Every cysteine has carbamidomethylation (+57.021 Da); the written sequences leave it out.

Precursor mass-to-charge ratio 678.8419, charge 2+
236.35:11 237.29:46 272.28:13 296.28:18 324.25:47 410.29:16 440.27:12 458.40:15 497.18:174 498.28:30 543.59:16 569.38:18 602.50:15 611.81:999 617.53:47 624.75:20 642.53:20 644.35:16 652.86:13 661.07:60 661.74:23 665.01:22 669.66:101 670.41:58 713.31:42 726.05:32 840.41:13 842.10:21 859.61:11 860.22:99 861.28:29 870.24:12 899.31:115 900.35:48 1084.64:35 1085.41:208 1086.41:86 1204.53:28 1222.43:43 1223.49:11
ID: K[Label:13C(6)]HWWTDSGAEK[Label:13C(6)] [99%]
Modified residues: a heavy SILAC label on K1 and a heavy SILAC label on K11; Elemental formula: C49[13C]12H85N17O18; Monoisotopic mass: 1355.6661 Da; Matched intensity: 75%; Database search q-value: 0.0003
Explained peaks:
y5+ 497.18
y7+ +TD 713.31
y8+ +W 899.31
y9+ +W 1085.41
y10+ +H 1222.43
y10++ 611.81
b6+ 860.22
prec-H2O++ 669.66
y5+ iso1 498.28
b6+ iso1 861.28
y8+ iso1 900.35
y9+ iso1 1086.41
y10+ iso1 1223.49

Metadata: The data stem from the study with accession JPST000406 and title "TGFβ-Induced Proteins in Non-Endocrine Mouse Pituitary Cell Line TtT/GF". Taxonomy: Mus musculus. Sample details: strain: TtT/GF; material: cultured cells; silac mix: vehicle (light) and SB431542 TGFβ receptor I inhibitor (heavy); fraction: fraction 14. The protease used was trypsin. The instrument in this experiment was LTQ Orbitrap. Expect fragment mass errors of up to 0.5 m/z.